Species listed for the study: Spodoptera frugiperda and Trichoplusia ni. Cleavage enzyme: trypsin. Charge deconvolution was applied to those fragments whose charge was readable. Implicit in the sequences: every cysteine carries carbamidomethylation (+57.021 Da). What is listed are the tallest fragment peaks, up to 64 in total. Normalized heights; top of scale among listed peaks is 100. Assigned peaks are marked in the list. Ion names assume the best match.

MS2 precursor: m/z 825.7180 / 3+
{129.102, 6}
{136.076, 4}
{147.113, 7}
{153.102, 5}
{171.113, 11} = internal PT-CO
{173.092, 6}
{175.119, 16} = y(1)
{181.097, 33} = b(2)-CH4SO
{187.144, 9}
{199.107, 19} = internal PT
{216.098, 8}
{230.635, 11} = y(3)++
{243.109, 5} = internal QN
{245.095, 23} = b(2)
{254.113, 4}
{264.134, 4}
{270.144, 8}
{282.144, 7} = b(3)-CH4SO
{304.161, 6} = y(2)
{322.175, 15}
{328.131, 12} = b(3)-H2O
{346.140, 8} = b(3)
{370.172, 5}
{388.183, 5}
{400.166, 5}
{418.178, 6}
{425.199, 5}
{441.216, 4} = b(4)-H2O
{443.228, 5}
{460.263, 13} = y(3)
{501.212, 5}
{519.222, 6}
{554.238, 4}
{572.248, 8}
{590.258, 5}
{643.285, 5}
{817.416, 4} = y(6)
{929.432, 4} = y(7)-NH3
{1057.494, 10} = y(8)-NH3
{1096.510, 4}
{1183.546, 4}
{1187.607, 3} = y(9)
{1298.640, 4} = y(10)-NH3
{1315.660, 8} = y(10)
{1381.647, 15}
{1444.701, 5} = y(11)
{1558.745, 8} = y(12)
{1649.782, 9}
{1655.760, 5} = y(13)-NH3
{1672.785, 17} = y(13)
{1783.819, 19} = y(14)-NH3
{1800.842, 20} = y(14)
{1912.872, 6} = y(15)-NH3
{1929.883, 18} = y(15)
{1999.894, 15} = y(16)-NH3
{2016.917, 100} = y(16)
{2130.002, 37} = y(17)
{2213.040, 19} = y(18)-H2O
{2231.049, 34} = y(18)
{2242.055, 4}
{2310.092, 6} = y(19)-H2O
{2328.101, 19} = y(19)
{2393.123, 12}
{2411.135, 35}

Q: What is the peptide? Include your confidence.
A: M[+15.9949]PTISEQNNEQLQEELDRER 99%

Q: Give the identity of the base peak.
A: m/z 2016.917: y(16), the last 16 residues (SEQNNEQLQEELDRER), charge 1+.